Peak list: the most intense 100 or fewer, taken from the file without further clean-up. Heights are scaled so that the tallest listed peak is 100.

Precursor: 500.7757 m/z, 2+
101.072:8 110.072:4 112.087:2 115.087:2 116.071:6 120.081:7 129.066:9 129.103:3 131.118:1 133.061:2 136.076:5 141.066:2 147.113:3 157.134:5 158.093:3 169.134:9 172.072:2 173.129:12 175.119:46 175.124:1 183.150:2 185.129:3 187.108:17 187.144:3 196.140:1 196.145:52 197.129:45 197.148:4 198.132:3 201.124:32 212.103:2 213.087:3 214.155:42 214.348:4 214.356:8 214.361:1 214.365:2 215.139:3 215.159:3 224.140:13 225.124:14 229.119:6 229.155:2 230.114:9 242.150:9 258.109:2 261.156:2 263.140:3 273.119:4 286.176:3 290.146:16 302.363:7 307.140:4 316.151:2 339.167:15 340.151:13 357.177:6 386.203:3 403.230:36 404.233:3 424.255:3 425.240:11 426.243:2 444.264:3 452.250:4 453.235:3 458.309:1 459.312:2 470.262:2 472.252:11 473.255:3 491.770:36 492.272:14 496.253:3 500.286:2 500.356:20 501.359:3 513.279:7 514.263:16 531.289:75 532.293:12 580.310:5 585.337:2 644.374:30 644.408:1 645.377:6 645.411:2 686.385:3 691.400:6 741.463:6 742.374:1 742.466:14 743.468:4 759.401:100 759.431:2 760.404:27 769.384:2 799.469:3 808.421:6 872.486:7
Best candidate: QIDIQLDR
Confidence in the match: very high, 99%
Next best: none in contention
PTMs: none; Elemental formula: C42H73N13O15; Monoisotopic mass: 999.5349 Da; Precursor mass error: +1.9 ppm; Share of listed intensity explained: 62%; Bonds covered: 7 of 7; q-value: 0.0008; Residues whose order the peaks leave open: none
Peak assignments:
101.07 → a1+
112.09 → Imm-R-NH3
158.09 → y1-NH3+
175.12 → y1+
201.12 → int ID-CO
214.16 → a2+
224.14 → b2-H2O+
225.12 → b2-NH3+
229.12 → int ID
242.15 → b2+
273.12 → y2-NH3+
290.15 → y2+
339.17 → b3-H2O+
340.15 → b3-NH3+
357.18 → b3+
386.20 → y3-NH3+
403.23 → y3+
404.23 → y3+ 13C
452.25 → b4-H2O+
453.24 → b4-NH3+
470.26 → b4+
491.77 → parent-H2O++
492.27 → parent-H2O++ 13C
513.28 → y4-H2O+
514.26 → y4-NH3+
531.29 → y4+
532.29 → y4+ 13C
580.31 → b5-H2O+
644.37 → y5+
645.38 → y5+ 13C
742.37 → y6-NH3+
759.40 → y6+
760.40 → y6+ 13C
808.42 → b7-H2O+
872.49 → y7+

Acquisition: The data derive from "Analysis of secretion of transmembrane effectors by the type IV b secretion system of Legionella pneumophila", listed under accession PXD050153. Species: Legionella pneumophila. The enzyme used for digestion was trypsin. How were the spectra acquired? On Q Exactive, using HCD.